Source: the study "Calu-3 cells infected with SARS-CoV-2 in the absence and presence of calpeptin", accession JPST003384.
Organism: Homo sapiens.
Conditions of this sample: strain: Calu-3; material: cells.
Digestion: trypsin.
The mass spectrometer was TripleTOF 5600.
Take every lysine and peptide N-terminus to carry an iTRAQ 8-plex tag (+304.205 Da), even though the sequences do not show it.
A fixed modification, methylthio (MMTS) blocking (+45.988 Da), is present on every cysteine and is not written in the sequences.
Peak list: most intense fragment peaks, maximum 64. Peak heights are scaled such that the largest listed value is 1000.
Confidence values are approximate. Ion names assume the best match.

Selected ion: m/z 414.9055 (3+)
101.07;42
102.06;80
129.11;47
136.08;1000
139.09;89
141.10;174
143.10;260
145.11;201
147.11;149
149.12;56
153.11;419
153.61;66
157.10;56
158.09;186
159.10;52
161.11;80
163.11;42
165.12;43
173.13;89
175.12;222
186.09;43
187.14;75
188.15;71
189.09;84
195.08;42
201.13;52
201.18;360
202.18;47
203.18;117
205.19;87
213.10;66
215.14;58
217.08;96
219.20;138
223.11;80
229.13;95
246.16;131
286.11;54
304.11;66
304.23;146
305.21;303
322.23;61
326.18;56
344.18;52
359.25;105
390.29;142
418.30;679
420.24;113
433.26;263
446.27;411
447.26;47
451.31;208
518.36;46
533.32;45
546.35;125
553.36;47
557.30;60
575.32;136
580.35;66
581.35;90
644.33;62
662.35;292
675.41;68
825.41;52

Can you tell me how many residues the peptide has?
It contains 8 residues.

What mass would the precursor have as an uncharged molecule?
1241.695 Da = 3 × (m/z − 1.00728).

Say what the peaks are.
Y immonium (136.08), y1-NH3+ (158.09), int(SL-CO) (173.13), y1+ (175.12), int(SE-CO) (189.09), int(SL) (201.13), int(SE) (217.08), y2-NH3+ (229.13), y2+ (246.16), y3+ (359.25), b1+ (418.30), y4+ (446.27), a2+ (553.36), y5-H2O+ (557.30), y5+ (575.32), y6+ (662.35), y7+ (825.41)

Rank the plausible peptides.
LYSESLAR
Confidence: firm